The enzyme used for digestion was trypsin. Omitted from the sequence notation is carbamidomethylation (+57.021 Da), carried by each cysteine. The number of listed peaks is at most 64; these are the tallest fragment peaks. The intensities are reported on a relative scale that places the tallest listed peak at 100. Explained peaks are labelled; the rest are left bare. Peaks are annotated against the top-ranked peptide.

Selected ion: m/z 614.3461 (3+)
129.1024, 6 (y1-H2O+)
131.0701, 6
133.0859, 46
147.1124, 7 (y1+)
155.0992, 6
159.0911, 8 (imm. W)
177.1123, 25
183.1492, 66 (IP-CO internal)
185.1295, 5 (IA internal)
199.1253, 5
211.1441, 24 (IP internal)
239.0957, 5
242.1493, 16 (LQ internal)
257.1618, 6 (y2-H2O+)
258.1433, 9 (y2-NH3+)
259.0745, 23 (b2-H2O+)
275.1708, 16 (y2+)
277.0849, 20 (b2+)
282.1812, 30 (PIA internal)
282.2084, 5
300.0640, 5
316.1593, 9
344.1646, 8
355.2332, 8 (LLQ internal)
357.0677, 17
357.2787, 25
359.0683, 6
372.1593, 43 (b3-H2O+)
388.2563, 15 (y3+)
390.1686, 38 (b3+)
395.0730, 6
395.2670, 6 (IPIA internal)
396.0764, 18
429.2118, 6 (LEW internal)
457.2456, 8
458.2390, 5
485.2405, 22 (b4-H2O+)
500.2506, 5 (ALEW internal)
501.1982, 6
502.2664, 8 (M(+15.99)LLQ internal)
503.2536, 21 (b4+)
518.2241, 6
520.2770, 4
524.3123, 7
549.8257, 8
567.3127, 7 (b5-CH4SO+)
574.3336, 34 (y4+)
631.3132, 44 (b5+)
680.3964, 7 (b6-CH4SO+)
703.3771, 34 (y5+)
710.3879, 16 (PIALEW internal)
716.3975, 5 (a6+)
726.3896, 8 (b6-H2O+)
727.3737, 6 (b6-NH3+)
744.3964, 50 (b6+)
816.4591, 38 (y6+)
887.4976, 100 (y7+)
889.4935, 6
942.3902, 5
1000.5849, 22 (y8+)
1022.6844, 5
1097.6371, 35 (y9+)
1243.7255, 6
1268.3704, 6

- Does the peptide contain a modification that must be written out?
  Yes. Present: oxidation on M2.

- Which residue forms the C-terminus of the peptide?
  K, lysine.

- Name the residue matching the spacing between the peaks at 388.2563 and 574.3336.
  Subtraction gives 186.0773, which matches the residue mass of tryptophan (W) (186.0793).

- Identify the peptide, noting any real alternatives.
  EM(+15.99)LLQIPIALEWLQK
Conf.: very strong
Could also be: none

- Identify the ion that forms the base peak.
  You are looking at y7+ at m/z 887.4976, which corresponds to the last 7 residues (ALEWLQK), charge 1+.